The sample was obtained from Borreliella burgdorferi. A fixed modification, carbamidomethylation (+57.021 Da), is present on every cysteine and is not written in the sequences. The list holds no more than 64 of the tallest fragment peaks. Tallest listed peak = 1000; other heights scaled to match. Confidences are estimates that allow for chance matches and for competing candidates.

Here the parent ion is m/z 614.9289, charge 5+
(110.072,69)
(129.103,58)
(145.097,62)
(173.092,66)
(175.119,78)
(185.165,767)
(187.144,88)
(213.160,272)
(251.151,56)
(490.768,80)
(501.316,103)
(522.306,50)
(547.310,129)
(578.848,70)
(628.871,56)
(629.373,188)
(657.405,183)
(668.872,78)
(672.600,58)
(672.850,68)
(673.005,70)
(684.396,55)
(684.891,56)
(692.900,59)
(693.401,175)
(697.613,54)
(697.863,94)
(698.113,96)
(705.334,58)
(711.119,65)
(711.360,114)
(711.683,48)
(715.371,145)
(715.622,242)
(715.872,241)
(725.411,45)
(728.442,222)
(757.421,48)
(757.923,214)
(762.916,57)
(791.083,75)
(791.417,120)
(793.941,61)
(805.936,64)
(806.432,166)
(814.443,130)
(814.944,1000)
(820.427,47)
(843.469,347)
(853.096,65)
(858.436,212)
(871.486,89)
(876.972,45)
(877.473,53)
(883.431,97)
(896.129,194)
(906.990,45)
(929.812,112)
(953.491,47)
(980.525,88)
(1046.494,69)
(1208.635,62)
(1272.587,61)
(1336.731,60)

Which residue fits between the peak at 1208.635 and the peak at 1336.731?
A residue mass of 128.095, that of lysine (K), matches the observed gap of 128.096.

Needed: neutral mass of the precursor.
Take the m/z, subtract 1.00728, multiply what remains by 5, and you get 3069.608 Da.

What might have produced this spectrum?
IVATISDLRCEPEHIKDLHDAGVNVIR (prob. 99%)

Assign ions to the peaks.
110.072 [Imm-H], 145.097 [internal AT-CO], 173.092 [internal AT], 175.119 [y1], 185.165 [a2], 213.160 [b2], 251.151 [internal HI], 490.768 [y9^2+], 501.316 [y4], 547.310 [y10^2+], 657.405 [y6], 668.872 [y12^2+], 725.411 [y13^2+], 728.442 [y7], 791.083 [y20^3+], 791.417 [y20^3+ isotope], 793.941 [y14^2+], 843.469 [y8], 896.129 [y23^3+], 906.990 [y16^2+], 929.812 [y24^3+], 953.491 [y25^3+], 980.525 [y9], 1208.635 [y11], 1336.731 [y12]

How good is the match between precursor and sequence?
The theoretical value, m/z 614.9279, yields a relative error of +1.7 ppm.